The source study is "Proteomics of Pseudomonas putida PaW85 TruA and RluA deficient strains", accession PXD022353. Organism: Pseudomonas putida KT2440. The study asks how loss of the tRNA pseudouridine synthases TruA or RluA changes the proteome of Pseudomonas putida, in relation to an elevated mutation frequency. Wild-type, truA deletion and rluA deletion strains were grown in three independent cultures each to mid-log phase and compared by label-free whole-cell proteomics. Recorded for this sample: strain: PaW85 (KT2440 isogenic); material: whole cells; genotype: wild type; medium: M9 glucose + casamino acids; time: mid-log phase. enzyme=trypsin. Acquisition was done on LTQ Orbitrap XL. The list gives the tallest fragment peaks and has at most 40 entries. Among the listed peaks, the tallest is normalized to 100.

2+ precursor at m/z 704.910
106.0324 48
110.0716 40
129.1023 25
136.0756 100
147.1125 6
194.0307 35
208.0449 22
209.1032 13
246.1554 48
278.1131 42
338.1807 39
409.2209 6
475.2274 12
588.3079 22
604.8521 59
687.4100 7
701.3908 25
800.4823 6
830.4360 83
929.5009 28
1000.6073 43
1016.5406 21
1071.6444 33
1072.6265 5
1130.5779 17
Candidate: LSHASLIIIDAQK 99%
PTMs: none | Molecular formula: C63H109N17O19 | Bond coverage: 6 of 12 | Order taken from the database: L1-S2, S5-L6, I8-Q12
Matched peaks:
110.07 → H immonium
129.10 → y1-H2O
147.11 → y1
338.18 → b3
409.22 → b4
604.85 → y11++
687.41 → y6
800.48 → y7
1000.61 → y9
1071.64 → y10
Probably co-isolated: YNNSVELLNDAR (2+), giving y2 246.16, b2 278.11, y4 475.23, y5 588.31, y6 701.39, y7 830.44, y8 929.50, y9 1016.54, y10 1130.58